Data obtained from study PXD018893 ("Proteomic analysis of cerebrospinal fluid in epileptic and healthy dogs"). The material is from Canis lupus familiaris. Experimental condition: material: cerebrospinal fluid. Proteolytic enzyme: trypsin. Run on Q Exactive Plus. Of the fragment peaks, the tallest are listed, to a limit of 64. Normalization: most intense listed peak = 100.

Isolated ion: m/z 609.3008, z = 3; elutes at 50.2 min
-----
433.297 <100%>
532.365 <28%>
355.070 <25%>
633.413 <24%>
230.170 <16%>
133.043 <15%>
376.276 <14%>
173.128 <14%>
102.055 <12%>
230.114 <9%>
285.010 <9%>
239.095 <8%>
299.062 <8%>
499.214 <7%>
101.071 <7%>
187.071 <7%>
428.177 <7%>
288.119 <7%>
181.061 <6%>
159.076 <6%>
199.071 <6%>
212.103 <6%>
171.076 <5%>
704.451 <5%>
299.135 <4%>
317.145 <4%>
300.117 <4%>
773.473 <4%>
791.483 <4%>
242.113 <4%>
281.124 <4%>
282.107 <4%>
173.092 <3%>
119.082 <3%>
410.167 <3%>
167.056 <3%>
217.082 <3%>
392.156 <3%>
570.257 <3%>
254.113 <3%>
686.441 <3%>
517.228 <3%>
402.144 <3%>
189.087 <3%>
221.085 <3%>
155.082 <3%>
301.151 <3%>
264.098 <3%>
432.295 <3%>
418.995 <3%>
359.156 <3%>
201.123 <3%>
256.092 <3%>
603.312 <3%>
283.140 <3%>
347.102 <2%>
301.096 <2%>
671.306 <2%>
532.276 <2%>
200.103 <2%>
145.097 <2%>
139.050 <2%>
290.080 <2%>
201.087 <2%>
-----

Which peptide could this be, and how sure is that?
ESTQAATGEC[+57.0215]SATVGK[+229.1629]
Match probability: 0.99
Alternative assignments: nothing close

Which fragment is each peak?
Imm-Q 101.07
a1 102.06
Imm-C(cam) 133.04
int(AT-CO) 145.10
int(AT-H2O) 155.08
int(TG) 159.08
int(AT) 173.09
int(TV-CO) 173.13
int(GE) 187.07
a2 189.09
b2-H2O 199.07
int(QA) 200.10
int(TV) 201.12
int(TQ-H2O) 212.10
b2 217.08
int(TQ) 230.11
cleaved tag 230.17
int(TQA-H2O) 283.14
int(TGE) 288.12
int(EC[+57.0215]) 290.08
int(STQ-H2O) 299.14
b3-H2O 300.12
int(TQA) 301.15
int(STQ) 317.15
int(GEC[+57.0215]) 347.10
int(ATGE) 359.16
y1 376.28
b4-H2O 428.18
y2 433.30
b5-H2O 499.21
b5 517.23
y3 532.37
b6-H2O 570.26
y4 633.41
y5-H2O 686.44
y5 704.45
y6-H2O 773.47
y6 791.48

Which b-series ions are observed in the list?
b2 and b5.

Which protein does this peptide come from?
Thiol proteinase inhibitor (A0A8C0SVC3), residues 98 to 113 (other genes whose proteins hold it: 2).